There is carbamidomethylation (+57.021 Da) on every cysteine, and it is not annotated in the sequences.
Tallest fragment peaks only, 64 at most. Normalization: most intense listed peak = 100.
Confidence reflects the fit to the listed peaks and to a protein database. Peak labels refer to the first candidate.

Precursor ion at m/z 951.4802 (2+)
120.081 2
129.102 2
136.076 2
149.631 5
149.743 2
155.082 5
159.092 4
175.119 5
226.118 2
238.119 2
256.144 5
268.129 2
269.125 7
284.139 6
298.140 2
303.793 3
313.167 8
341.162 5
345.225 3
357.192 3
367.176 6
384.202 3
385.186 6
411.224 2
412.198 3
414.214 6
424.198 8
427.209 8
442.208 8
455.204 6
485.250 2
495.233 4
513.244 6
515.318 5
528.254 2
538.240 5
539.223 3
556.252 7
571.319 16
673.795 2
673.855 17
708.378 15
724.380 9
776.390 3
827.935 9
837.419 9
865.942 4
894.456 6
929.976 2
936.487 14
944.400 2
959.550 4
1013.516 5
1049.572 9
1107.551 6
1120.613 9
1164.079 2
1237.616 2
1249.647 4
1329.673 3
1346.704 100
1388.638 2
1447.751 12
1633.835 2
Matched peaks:
m/z 175.119: y1
m/z 345.225: y3
m/z 571.319: y5
m/z 708.378: y6
m/z 837.419: y7
m/z 936.487: y8
m/z 1049.572: y9
m/z 1120.613: y10
m/z 1249.647: y11
m/z 1346.704: y12
m/z 673.855: y12^2
m/z 1447.751: y13
m/z 724.380: y13^2
m/z 1633.835: y14
m/z 865.942: y15^2
m/z 894.456: y16^2
m/z 269.125: b3
m/z 455.204: b4
m/z 556.252: b5
m/z 1329.673: y12-NH3
m/z 538.240: b5-H2O
m/z 427.209: a4
m/z 528.254: a5
m/z 155.082: int GP
m/z 256.144: int PW-CO
m/z 284.139: int PW
m/z 298.140: int PEA
m/z 341.162: int GPW
m/z 367.176: int PWT-H2O
m/z 385.186: int PWT
m/z 411.224: int PEAI
m/z 442.208: int GPWT
m/z 159.092: immonium W
Sequence: [Carbamyl]-AGPWTPEAIVEHPEAVR - good, 85%; or other - speculative, 15%
Elemental formula: C85H128N24O26
Precursor mass error: +1.4 ppm
Bonds covered: 14 of 16
Order not shown by the fragments: P13-E14, A15-V16

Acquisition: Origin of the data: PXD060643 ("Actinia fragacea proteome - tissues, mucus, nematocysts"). Material from Actinia fragacea was analysed. Sample conditions: extract: SDT buffer protein extract, trypsin digest. The protease used was trypsin. Instrument: Q Exactive HF, HCD.